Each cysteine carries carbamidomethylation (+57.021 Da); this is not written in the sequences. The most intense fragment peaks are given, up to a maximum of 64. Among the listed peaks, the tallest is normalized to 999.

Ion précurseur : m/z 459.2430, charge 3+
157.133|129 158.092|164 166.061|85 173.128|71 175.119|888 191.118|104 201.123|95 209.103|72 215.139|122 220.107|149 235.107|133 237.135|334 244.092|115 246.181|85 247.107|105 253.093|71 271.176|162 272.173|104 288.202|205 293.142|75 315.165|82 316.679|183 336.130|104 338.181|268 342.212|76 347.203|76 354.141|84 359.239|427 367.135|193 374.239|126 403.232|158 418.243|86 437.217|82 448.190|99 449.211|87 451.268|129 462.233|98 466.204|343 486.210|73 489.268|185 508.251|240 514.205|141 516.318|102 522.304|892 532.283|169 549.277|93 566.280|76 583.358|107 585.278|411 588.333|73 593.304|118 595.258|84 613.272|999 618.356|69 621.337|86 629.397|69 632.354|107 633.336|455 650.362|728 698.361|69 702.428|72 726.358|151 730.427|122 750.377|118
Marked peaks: 158.092 is y1-NH3, 175.119 is y1, 235.107 is internal-YA, 237.135 is b2, 271.176 is y2-NH3, 288.202 is y2, 342.212 is y3-NH3, 359.239 is y3, 367.135 is internal-HGGD, 448.190 is b5-H2O, 466.204 is b5, 522.304 is y4, 585.278 is a6, 595.258 is b6-H2O, 613.272 is b6, 633.336 is y5-NH3, 650.362 is y5, 698.361 is a7, 726.358 is b7
Top candidate: VHGGDFIQYALR
Confidence: confident, 99%
Molecular formula: C63H94N18O17
Theoretical neutral mass: 1374.7044 Da
Error: +2.0 ppm
Cleavages seen: 8 of 11
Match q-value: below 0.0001
Protein's organism: Ruegeria pomeroyi
Residues whose order the peaks leave open: V1-H2, G3-D5
Further peaks fit a co-eluting peptide: LRELAFLNSGVR, 3+, precursor 458.93. Ions: 418.243 is y4, 532.283 is y5, 583.358 is b5, 730.427 is b6

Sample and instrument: Species in the dataset: Alteromonas macleodii and Ruegeria pomeroyi DSS-3. Recorded for this sample: strain: DSS-3; material: cells; medium: acetate. Digestion of the proteins employed trypsin. Data acquired on Orbitrap Fusion.